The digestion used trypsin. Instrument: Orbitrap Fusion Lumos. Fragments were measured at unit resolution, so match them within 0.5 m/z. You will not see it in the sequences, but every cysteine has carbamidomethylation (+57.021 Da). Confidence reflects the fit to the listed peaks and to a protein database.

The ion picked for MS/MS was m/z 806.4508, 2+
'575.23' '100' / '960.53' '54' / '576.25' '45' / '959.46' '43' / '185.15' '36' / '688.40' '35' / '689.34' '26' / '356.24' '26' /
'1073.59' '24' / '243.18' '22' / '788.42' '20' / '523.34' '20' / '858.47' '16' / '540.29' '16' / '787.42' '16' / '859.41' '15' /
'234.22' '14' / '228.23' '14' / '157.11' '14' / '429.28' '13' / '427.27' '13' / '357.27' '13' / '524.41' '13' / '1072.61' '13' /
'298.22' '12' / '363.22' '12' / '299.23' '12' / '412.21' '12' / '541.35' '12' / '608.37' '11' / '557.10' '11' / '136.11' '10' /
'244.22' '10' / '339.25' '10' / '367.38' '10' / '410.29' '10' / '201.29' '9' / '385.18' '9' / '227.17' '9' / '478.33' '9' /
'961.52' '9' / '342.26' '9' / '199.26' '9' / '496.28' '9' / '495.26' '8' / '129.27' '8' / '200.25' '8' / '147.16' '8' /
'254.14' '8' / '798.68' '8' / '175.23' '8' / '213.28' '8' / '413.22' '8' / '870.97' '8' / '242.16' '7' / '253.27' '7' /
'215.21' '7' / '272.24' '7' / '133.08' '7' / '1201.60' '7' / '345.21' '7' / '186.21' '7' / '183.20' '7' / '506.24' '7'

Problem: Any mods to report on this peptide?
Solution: No reportable modification.

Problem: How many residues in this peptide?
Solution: The peptide is 15 residues long.

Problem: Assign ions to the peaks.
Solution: y1 at 147.16 | y2 at 234.22 | y3 at 363.22 | y4 at 478.33 | y5 at 575.23 | y6 at 688.40 | y7 at 787.42 | y8 at 858.47 | y9 at 959.46 | y10 at 1072.61 | b2 at 185.15 | b3 at 298.22 | b4 at 412.21 | b5 at 540.29 | y3-H2O at 345.21 | b5-NH3 at 523.34 | a2 at 157.11 | y5+i at 576.25

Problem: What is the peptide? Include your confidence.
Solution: LALNQITAVLPDESK
Reliability: 99%

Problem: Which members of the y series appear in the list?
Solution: y1, y2, y3, y4, y5, y6, y7, y8, y9 and y10.

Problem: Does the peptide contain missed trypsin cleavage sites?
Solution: The peptide contains none.

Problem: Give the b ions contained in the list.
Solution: b2, b3, b4 and b5.

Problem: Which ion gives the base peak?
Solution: The signal at m/z 575.23 is annotated y5: the last 5 residues (PDESK), charge 1+.